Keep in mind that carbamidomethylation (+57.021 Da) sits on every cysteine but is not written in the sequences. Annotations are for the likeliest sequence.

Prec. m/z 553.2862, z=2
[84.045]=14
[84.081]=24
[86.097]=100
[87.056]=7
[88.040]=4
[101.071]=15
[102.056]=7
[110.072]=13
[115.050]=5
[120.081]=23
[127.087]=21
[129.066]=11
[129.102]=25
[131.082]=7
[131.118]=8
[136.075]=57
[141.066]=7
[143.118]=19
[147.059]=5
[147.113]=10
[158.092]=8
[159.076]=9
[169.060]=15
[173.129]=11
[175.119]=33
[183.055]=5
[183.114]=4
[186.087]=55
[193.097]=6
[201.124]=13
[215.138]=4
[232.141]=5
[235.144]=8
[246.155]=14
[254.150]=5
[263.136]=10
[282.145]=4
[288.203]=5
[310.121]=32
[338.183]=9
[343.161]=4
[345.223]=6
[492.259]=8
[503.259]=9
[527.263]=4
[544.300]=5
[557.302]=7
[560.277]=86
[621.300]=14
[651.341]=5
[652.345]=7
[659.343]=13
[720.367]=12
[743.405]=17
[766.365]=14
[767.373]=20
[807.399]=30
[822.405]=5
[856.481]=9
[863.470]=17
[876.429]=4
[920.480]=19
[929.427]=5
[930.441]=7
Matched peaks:
- 175.119: y1
- 232.141: y2
- 492.259: y4
- 621.300: y5
- 720.367: y6
- 807.399: y7
- 920.480: y8
- 186.087: b2
- 557.302: y5-CH4SO
- 743.405: y7-CH4SO
- 856.481: y8-CH4SO
- 169.060: b2-NH3
- 282.145: b3-NH3
- 158.092: a2
- 84.045: imm(E-H2O)
- 86.097: imm(L/I)
- 101.071: imm(Q)
- 102.056: imm(E)
Top hit: GQLSVEIM[+15.9949]GR
ID confidence: 99%
Competing matches: none
Modified residues: oxidation on M8 | Chemical formula: C45H80N14O16S | Calculated mass: 1104.5597 Da | Error: -1.7 ppm | Share of listed intensity explained: 39% | Backbone bonds with an ion: 7 of 9 | Measured neutral mass: 1104.558 Da | Order not shown by the fragments: G1-Q2, I7-M8

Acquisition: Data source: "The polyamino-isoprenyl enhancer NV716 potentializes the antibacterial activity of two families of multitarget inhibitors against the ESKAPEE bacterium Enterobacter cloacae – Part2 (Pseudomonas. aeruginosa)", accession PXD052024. Sample from Pseudomonas aeruginosa BWHPSA046. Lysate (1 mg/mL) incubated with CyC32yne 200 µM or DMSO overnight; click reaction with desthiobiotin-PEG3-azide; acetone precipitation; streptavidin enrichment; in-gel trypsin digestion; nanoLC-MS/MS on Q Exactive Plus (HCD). Recorded for this sample: strain: PAO1; material: total cell lysate; extract: streptavidin enrichment of desthiobiotin-clicked proteins. Digestion was done with trypsin. Spectrometer: Q Exactive Plus. Fragment peaks have been charge-reduced to 1+ wherever their charge could be determined.